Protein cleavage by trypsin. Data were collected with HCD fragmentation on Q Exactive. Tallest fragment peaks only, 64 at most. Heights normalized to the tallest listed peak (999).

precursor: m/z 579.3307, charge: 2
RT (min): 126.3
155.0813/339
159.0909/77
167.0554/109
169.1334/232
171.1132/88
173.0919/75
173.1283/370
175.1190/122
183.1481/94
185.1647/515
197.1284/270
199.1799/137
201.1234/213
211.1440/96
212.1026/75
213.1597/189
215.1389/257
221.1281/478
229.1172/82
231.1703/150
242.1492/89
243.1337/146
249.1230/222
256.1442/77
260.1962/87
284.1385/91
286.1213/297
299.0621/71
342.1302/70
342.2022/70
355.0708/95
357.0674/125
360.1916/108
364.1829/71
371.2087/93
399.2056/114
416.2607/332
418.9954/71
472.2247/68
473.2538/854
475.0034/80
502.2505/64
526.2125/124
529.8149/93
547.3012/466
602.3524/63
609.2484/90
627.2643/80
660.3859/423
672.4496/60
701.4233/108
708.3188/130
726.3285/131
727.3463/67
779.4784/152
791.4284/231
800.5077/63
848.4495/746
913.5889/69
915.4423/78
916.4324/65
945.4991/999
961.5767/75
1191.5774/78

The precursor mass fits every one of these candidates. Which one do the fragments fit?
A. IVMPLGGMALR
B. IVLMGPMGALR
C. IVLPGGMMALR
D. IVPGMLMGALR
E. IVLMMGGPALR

D
Per candidate, the matched b and y ions number 5 for A, 6 for B, 4 for C, 9 for D and 4 for E.

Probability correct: 0.99
Peak identities:
  945.4991 y9
  473.2538 y9^2
  848.4495 y8
  185.1647 a2
  547.3012 y5
  660.3859 y6
  155.0813 int(PG)
  416.2607 y4
  286.1213 int(PGM)
  197.1284 int(VP)
  169.1334 int(VP-28)
  791.4284 y7
  213.1597 b2
  175.1190 y1
  399.2056 int(PGML)
  242.1492 int(GAL)